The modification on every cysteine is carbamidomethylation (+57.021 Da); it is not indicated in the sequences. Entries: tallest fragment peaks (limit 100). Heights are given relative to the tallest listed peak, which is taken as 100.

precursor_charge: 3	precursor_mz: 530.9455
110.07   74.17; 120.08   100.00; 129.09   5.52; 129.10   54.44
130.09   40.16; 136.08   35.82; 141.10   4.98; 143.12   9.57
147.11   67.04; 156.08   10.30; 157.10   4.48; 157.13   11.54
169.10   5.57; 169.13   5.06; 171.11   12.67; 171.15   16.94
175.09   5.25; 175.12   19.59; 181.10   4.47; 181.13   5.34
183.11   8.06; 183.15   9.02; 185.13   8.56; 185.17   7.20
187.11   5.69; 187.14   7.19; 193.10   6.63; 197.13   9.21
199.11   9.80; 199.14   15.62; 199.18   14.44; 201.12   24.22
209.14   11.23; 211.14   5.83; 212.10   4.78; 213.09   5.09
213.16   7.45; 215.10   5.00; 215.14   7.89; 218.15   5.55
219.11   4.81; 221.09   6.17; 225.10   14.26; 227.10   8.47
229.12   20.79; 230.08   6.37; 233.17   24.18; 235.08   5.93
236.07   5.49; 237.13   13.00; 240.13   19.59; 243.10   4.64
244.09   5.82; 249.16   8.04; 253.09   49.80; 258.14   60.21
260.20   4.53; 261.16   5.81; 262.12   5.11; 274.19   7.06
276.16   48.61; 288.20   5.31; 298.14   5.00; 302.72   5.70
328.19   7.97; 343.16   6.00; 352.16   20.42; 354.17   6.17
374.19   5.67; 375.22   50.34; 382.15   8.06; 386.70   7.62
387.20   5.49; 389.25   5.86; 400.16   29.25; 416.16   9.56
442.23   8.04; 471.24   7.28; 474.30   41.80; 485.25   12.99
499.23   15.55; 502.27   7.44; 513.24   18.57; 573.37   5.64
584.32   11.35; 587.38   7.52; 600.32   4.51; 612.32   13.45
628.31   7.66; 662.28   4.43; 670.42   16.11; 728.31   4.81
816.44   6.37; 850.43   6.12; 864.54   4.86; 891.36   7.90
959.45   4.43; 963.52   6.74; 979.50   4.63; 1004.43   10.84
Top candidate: LFDH(+15.99)VFNDIVVEK (0.30)
Measured neutral mass: 1589.815 Da
Ions assigned: 147.11 y1; 276.16 y2; 375.22 y3; 474.30 y4; 587.38 y5; 816.44 y7; 963.52 y8; 261.16 b2; 628.31 b5; 129.10 y1-H2O; 130.09 y1-NH3; 258.14 y2-H2O; 233.17 a2; 328.19 int. DIV; 343.16 int. NDI; 416.16 int. FDH(+15.99); 442.23 int. NDIV; 110.07 imm(H); 120.08 imm(F)

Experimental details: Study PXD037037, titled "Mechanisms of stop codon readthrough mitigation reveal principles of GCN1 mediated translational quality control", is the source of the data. The study covers Caenorhabditis elegans and Homo sapiens. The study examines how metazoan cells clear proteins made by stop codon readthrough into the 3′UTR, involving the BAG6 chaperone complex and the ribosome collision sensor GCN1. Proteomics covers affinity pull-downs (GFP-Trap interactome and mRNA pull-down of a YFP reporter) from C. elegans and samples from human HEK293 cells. The digest was prepared with trypsin. Spectra were acquired by HCD fragmentation; the instrument was Q Exactive HF.